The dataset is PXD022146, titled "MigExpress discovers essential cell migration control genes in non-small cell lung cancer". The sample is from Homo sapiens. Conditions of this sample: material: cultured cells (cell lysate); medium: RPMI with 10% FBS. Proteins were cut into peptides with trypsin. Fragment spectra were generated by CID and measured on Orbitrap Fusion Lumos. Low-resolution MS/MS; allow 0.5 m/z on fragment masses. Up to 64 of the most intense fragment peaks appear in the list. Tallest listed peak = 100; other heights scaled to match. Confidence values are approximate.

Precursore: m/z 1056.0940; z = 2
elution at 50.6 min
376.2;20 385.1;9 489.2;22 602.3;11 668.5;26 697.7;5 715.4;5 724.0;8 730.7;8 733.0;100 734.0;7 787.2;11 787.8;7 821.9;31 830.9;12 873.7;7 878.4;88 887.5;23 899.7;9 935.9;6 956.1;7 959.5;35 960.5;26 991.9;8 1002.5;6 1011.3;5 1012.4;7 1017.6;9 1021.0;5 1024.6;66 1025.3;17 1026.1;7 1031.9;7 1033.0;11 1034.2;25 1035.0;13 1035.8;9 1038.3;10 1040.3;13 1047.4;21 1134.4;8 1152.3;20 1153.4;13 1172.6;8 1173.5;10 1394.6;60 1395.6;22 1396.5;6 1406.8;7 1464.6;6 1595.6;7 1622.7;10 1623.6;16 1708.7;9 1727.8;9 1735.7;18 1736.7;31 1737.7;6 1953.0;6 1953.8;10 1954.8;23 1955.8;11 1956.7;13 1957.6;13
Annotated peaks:
y1	376.2
y2	489.2
y3	602.3
y4	715.4
y8	1134.4
y11	1464.6
y11(2+)	733.0
b13	1622.7
b14	1735.7
y11-18(2+)	724.0
b7-18	959.5
b7-18+i	960.5
Call: [+229.1629]-STQTQDSSFQGLILK[+229.1629] [fair]; else [+229.1629]-LSDFNDITNM[+15.9949]LLLK[+229.1629] [speculative]
Different peptides fit this precursor.
Observed mass: 2110.173 Da